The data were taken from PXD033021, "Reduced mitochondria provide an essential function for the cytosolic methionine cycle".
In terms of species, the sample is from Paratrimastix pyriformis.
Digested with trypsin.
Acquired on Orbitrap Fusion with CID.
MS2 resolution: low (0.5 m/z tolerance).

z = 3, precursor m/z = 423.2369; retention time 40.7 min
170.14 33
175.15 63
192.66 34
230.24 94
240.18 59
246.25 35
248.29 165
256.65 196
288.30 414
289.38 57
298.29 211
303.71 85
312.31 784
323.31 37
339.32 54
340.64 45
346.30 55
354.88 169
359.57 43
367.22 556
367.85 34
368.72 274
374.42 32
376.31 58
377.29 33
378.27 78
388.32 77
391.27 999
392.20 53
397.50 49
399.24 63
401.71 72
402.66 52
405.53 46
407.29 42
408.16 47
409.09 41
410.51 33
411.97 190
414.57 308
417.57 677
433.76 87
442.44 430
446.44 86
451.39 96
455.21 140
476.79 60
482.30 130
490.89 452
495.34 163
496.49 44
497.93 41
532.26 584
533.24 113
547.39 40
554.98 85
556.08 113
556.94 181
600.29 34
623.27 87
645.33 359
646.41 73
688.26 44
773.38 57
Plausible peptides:
#1 [+229.1629]-HQQIDELR [0.99]
Molecular formula: C51[13C]4H91N16[15N]O17
Error: +0.4 ppm
Share of listed intensity explained: 45%
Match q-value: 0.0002
Source protein: Uncharacterized protein (PAPYR_3203, A0ABQ8UN09)
Position in protein: 599-606
Fragment matches: y1 at 175.15, b2++ at 248.29, y2 at 288.30, b3++ at 312.31, y5++ at 323.31, a1 at 339.32, b1 at 367.22, b4++ at 368.72, y3-H2O at 399.24, y7++ at 451.39, b6++ at 490.89, b2 at 495.34, b2 isotope at 496.49, y4 at 532.26, y4 isotope at 533.24, b7++ at 547.39, b3 at 623.27, y5 at 645.33, y5 isotope at 646.41, y6 at 773.38